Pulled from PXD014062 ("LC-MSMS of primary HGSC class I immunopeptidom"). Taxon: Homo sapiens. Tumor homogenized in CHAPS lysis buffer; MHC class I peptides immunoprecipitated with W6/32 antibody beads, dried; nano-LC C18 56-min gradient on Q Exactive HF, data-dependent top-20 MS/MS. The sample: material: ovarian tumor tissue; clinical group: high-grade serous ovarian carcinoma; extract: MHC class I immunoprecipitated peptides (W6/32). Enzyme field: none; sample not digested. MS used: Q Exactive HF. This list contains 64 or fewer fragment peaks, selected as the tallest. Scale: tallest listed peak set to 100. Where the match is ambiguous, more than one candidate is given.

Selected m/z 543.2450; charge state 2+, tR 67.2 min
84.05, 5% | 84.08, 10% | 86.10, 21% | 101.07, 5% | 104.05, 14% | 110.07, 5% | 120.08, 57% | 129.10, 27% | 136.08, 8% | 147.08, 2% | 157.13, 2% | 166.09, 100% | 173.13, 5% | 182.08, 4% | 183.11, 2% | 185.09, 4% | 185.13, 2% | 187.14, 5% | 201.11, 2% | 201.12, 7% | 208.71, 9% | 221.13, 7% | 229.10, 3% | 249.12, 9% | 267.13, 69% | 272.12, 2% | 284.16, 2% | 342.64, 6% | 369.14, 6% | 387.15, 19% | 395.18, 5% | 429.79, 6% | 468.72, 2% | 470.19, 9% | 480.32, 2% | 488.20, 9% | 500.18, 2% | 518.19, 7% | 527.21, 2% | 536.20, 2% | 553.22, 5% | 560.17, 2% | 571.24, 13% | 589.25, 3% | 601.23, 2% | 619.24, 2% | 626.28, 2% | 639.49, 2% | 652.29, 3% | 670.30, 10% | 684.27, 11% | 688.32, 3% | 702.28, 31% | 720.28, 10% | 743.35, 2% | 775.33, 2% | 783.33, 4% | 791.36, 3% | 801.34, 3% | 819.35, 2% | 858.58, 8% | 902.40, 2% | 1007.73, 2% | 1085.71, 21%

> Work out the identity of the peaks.
166.09 y1; 267.13 y2; 229.10 b2; 518.19 b5; 619.24 b6; 720.28 b7; 819.35 b8; 249.12 y2-H2O; 500.18 b5-H2O; 601.23 b6-H2O; 702.28 b7-H2O; 801.34 b8-H2O; 902.40 b9-H2O; 201.11 a2; 791.36 a8; 173.13 TV-CO internal; 183.11 TV-H2O internal; 185.09 PS internal; 201.12 TV internal; 272.12 PSS internal; 387.15 PSSD internal; 488.20 PSSDT internal; 589.25 PSSDTT internal; 104.05 imm. M; 120.08 imm. F

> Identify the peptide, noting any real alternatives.
MPSSDTTVTF
Assignment confidence: near certain, 99%

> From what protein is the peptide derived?
Mitogen-activated protein kinase kinase kinase 1 (MAP3K1, Q13233), residues 1140 to 1149.

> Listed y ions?
y1 and y2.

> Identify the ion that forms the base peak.
m/z 166.09 corresponds to y1, i.e. the last residue (F), charge 1+.